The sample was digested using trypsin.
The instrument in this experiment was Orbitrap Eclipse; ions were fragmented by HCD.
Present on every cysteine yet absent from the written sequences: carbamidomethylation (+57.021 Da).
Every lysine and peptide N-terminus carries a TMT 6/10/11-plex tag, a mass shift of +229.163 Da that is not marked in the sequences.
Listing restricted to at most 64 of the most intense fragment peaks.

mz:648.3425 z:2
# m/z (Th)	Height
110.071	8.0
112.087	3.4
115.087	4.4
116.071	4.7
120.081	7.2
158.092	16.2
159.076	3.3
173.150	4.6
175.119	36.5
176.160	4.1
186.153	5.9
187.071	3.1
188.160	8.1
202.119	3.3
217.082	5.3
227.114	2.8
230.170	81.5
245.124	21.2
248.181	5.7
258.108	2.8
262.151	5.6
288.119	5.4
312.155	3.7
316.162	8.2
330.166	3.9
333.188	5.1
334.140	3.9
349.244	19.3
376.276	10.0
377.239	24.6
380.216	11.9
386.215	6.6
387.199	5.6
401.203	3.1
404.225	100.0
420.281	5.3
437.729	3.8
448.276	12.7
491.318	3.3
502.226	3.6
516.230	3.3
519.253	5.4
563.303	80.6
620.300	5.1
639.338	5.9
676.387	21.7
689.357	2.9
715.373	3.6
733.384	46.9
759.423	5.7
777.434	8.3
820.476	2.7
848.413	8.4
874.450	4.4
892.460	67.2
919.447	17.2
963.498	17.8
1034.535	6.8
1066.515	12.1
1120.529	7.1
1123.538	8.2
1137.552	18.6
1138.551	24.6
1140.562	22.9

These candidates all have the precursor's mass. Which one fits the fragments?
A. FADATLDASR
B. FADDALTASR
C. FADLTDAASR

The answer is C. Matches among the b and y ions: 11 for A, 11 for B and 17 for C.

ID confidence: 0.99
Ion assignments: 112.087 = immonium R-17, 120.081 = immonium F, 158.092 = y1-17, 159.076 = AS internal, 175.119 = y1, 187.071 = AD internal, 217.082 = TD internal, 230.170 = whole tag, 245.124 = y2-17, 258.108 = DAA internal, 262.151 = y2, 288.119 = TDA internal, 312.155 = DLT-18 internal, 316.162 = y3-17, 330.166 = DLT internal, 333.188 = y3, 349.244 = a1, 377.239 = b1, 386.215 = y4-18, 387.199 = y4-17, 401.203 = ADLT internal, 404.225 = y4, 420.281 = a2, 448.276 = b2, 502.226 = y5-17, 519.253 = y5, 563.303 = b3, 620.300 = y6, 639.338 = precursor-18^2, 676.387 = b4, 715.373 = y7-18, 733.384 = y7, 759.423 = b5-18, 777.434 = b5, 848.413 = y8, 874.450 = b6-18, 892.460 = b6, 919.447 = y9, 963.498 = b7, 1034.535 = b8